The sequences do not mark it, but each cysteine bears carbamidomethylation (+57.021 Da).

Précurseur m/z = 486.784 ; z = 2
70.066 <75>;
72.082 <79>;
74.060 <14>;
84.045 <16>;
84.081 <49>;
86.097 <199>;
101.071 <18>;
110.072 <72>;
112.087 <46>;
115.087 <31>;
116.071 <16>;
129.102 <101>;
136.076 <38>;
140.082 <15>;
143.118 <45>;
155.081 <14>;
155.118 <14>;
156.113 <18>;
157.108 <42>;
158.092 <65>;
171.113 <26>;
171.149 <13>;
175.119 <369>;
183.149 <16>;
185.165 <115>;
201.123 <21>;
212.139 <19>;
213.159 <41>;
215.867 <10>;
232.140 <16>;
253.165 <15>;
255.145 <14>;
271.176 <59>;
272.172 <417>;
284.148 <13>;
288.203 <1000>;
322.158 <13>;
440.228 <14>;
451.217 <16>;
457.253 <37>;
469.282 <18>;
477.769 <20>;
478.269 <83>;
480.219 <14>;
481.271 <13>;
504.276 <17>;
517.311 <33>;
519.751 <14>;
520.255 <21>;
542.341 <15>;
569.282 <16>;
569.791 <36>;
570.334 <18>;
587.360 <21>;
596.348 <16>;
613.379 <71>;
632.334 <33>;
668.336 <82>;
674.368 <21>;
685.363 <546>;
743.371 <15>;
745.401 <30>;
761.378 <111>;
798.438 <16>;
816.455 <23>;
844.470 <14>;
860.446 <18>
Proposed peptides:
* RGTAAIDLR: 99%
Mods: none
Explained intensity: 58%
Bonds covered: 6 of 8
From protein: Purine nucleoside phosphorylase (FRAAL2201, Q0RNN6)
Position in protein: 169-177
Species: Frankia alni
Observed mass: 971.553 Da
Stretches of unproven order: G2-A4
Fragment matches:
imm. T 74.060
imm. L/I 86.097
imm. R-NH3 112.087
y(1)-H2O 157.108
y(1)-NH3 158.092
y(1) 175.119
y(2)-NH3 271.176
y(2) 288.203
b(5)-NH3 440.228
b(5) 457.253
precursor-NH3^2 478.269
a(6) 542.341
b(6) 570.334
y(5) 587.360
b(7)-NH3 668.336
b(7) 685.363
b(8) 798.438
y(8) 816.455
Likely interfering peptide: IVEDTAVAR [z=2] - b(2) 213.159, y(5) 517.311, y(6) 632.334, y(7) 761.378, y(8) 860.446

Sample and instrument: The sample was taken from Frankia alni ACN14a. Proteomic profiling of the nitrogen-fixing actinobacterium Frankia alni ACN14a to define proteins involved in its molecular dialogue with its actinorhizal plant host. Sample conditions: strain: ACN14a. Protease: trypsin. The peptides were measured on Q Exactive.